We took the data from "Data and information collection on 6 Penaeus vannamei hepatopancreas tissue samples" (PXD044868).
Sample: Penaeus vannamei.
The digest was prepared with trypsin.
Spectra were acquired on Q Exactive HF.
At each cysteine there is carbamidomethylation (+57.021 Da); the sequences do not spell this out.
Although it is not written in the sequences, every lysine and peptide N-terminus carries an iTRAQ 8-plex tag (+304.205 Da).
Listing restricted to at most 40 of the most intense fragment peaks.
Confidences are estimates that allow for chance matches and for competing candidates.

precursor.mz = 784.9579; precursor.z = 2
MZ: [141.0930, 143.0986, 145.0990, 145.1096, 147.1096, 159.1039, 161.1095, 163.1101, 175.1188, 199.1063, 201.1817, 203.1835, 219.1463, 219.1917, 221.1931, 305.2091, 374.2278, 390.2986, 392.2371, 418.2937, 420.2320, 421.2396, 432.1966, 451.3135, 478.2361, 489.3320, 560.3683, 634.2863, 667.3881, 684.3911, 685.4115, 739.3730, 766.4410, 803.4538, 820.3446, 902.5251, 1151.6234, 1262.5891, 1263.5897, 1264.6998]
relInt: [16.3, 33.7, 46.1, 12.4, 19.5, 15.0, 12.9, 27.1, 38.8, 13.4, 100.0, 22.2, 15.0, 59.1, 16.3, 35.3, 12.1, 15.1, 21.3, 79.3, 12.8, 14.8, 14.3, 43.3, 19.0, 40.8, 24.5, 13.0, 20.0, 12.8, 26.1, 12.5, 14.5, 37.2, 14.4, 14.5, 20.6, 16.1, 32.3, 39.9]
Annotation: tag ion at 305.2091 | a1 at 390.2986 | b1 at 418.2937 | y1 at 451.3135 | b2 at 489.3320 | b3 at 560.3683 | y3 at 667.3881 | b5 at 803.4538 | b6 at 902.5251 | y8 at 1151.6234
Candidates:
1. LAAQDVSEK - 99%
PTMs: only the fixed ones
Formula: C54[13C]14H117N17[15N]2O22
Error: -1.2 ppm
Share of listed intensity explained: 31%
Bonds covered: 6 of 8
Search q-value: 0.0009
Measured neutral mass: 1567.901 Da